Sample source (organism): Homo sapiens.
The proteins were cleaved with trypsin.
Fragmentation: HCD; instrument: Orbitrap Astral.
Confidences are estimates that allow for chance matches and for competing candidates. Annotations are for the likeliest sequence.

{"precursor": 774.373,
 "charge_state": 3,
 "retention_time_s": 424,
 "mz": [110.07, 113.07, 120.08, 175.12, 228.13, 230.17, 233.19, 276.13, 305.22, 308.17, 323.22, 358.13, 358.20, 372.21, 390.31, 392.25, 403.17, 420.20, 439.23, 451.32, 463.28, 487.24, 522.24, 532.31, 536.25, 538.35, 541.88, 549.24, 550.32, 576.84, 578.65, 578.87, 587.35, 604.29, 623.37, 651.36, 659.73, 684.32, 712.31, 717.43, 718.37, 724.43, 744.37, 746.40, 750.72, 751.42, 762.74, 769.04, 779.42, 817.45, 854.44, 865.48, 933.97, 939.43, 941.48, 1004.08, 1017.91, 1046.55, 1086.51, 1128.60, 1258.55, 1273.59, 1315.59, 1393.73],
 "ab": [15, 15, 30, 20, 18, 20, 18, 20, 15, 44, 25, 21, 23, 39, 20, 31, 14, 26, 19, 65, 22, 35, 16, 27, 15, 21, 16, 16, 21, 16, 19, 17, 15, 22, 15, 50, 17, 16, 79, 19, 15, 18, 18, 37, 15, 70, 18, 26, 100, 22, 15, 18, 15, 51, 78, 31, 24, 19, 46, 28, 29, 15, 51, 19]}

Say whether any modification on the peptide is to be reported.
Yes. Reportable: a TMTpro tag on the N-terminus.

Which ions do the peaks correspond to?
  175.12 y1
  420.20 y3
  549.24 y4
  712.31 y5
  939.43 y7
  1086.51 y8
  1258.55 y10
  1315.59 y11
  392.25 b1
  463.28 b2
  550.32 b3
  651.36 b4
  779.42 b5
  403.17 y3-NH3
  532.31 b3-H2O
  1046.55 b8-NH3
  623.37 a4
  751.42 a5
  358.13 QGGD internal
  120.08 Imm-F
  305.22 intact tag

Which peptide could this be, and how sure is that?
(+304.21)-SASTQVQGGDFNLYENMR (99%)